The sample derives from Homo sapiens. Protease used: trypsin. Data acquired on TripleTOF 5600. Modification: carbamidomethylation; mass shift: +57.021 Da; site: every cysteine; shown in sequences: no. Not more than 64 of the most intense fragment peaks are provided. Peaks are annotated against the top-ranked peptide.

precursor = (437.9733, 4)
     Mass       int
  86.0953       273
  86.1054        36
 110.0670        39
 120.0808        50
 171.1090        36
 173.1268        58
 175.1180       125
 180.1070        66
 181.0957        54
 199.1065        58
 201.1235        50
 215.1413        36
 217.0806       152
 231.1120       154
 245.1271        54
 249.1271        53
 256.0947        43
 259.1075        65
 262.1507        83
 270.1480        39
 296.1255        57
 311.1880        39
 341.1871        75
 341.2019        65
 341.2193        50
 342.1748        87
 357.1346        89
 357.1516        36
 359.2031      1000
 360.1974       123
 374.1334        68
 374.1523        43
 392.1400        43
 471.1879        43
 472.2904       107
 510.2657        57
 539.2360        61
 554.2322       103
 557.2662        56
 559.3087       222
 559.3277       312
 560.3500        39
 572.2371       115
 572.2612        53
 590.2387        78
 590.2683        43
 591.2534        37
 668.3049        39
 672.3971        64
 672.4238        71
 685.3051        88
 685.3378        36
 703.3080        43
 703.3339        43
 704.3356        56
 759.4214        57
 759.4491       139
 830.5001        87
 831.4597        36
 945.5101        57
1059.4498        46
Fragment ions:
- 175.1180: y_1
- 262.1507: y_2
- 359.2031: y_3
- 180.1070: y_3^2
- 472.2904: y_4
- 559.3277: y_5
- 672.3971: y_6
- 759.4491: y_7
- 945.5101: y_9
- 392.1400: b_3
- 590.2387: b_5
- 703.3339: b_6
- 245.1271: y_2-NH3
- 341.1871: y_3-H2O
- 342.1748: y_3-NH3
- 259.1075: b_2-H2O
- 374.1334: b_3-H2O
- 471.1879: b_4-H2O
- 572.2371: b_5-H2O
- 1059.4498: b_10-H2O
- 249.1271: a_2
- 173.1268: internal SL-CO
- 181.0957: internal PT-H2O
- 199.1065: internal PT
- 201.1235: internal SL
- 215.1413: internal TI
- 217.0806: internal TD
- 86.0953: imm L/I
- 120.0808: imm F
Interpretation: EFDPTITDASLSLPSR - firm, 99%
Monoisotopic mass: 1747.8628 Da; Error: +0.7 ppm; Share of listed intensity explained: 63%; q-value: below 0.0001; Source protein: Caldesmon (CALD1, Q05682); Position in protein: 120-135; Protein's organism: Homo sapiens; Order not fixed by the main ion series: E1-D3, P4-T5, D8-A9